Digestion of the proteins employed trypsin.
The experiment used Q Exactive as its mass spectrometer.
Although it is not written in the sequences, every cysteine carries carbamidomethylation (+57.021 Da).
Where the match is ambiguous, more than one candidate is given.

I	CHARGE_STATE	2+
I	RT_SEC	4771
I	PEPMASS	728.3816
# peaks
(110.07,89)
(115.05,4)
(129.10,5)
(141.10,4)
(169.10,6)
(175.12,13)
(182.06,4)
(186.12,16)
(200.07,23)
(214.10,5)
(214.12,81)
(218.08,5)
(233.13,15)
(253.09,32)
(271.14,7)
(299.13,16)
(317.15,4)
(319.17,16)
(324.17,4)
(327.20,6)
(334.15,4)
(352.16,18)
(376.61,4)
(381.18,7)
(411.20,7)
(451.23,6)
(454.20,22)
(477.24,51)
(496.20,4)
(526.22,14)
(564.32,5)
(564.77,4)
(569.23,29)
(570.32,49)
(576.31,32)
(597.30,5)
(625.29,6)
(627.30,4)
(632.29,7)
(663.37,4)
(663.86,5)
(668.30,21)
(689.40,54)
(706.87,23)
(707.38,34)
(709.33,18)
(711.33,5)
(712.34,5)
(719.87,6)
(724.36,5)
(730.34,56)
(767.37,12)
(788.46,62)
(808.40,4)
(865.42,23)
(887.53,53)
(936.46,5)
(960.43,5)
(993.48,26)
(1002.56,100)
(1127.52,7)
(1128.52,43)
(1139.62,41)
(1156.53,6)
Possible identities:
* (+43.01)-SSVHDVVLVGGSTR (confidence 85%)
* another sequence or form (confidence 15%)
Modified residues: carbamylation on the N-terminus
Ions assigned:
y1: 175.12
y5: 477.24
y6: 576.31
y7: 689.40
y8: 788.46
y9: 887.53
y10: 1002.56
y11: 1139.62
y11++: 570.32
b2: 218.08
b3: 317.15
b4: 454.20
b5: 569.23
b6: 668.30
b7: 767.37
b2-H2O: 200.07
b3-H2O: 299.13
parent-NH3++: 719.87
internal GG: 115.05
internal VGG: 214.12
internal HD: 253.09
internal SVH: 324.17
internal LVGG: 327.20
internal VHD: 352.16
internal VHDV: 451.23
immonium H: 110.07